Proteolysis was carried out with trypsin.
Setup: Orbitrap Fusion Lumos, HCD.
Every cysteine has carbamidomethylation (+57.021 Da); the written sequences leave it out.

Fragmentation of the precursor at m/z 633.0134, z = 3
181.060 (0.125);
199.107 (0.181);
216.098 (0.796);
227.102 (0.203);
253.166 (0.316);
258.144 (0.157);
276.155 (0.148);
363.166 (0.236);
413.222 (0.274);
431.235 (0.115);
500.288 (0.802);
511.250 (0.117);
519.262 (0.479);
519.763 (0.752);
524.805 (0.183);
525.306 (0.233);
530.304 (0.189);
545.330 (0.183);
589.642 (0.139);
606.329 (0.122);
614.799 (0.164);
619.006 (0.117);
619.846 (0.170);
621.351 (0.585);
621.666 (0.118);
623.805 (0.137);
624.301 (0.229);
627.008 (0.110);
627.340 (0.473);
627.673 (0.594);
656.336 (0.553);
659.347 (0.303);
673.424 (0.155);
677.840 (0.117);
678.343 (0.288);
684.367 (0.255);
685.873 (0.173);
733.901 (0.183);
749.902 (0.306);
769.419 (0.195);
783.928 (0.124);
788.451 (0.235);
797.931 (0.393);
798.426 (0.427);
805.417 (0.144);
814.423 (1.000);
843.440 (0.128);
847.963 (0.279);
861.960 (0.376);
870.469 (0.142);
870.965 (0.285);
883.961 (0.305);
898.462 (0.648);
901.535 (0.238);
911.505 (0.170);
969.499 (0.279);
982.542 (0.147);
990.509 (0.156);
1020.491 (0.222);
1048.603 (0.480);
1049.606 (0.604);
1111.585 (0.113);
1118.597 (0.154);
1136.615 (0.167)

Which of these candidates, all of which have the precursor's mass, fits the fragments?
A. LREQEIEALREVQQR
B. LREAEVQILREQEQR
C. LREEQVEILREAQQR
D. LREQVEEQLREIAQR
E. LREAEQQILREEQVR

Result: A, LREQEIEALREVQQR.

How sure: very high
Annotated peaks:
814.423,y13^2
500.288,y8^2
898.462,b7
627.673,p-NH3^3 isotope
621.351,y10^2
656.336,b5
627.340,p-NH3^3
798.426,y6-NH3
797.931,b13^2
861.960,b14^2
253.166,b2-NH3
749.902,y12^2
883.961,y14-NH3^2
659.347,y5
969.499,b8
413.222,y3-H2O
684.367,b11^2
769.419,b6
530.304,y4
733.901,b12^2
685.873,y11^2
619.846,b10^2
911.505,y7-NH3
982.542,y8-NH3
805.417,y13-H2O^2
870.469,a7
431.235,y3
1111.585,y9-NH3
627.008,p-H2O^3